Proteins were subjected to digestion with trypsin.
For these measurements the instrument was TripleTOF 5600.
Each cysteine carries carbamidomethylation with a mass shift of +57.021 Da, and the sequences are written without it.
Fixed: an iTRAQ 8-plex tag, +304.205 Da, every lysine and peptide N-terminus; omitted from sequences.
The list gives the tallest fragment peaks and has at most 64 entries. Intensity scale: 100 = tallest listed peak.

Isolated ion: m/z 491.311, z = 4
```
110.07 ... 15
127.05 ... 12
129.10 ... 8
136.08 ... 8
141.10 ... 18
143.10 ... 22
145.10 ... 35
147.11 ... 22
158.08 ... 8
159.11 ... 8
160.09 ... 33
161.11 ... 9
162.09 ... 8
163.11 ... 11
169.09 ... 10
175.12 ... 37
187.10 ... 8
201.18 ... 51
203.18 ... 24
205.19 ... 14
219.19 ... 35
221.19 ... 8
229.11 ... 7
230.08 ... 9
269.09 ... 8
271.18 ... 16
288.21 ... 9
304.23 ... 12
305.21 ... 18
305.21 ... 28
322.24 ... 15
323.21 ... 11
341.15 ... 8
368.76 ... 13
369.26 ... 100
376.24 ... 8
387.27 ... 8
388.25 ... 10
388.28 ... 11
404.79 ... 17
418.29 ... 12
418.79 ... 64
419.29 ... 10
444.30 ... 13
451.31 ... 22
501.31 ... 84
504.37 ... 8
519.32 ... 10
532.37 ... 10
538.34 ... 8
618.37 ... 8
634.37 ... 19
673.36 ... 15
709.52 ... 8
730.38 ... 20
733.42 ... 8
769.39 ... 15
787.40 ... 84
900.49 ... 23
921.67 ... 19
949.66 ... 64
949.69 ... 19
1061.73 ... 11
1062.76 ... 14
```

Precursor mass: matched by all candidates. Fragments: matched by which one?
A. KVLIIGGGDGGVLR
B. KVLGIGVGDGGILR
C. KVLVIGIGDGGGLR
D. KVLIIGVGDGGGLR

A (KVLIIGGGDGGVLR).

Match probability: 99%
Fragment assignments: {"175.12": "y1", "230.08": "internal GGD", "271.18": "y2-NH3", "288.21": "y2", "305.21": "cleaved tag", "369.26": "b1^2+", "387.27": "y3", "418.79": "b2^2+", "444.30": "y4", "501.31": "y5", "673.36": "y7", "709.52": "a1", "730.38": "y8", "769.39": "y9-H2O", "787.40": "y9", "900.49": "y10", "921.67": "a3", "949.66": "b3", "1062.76": "b4"}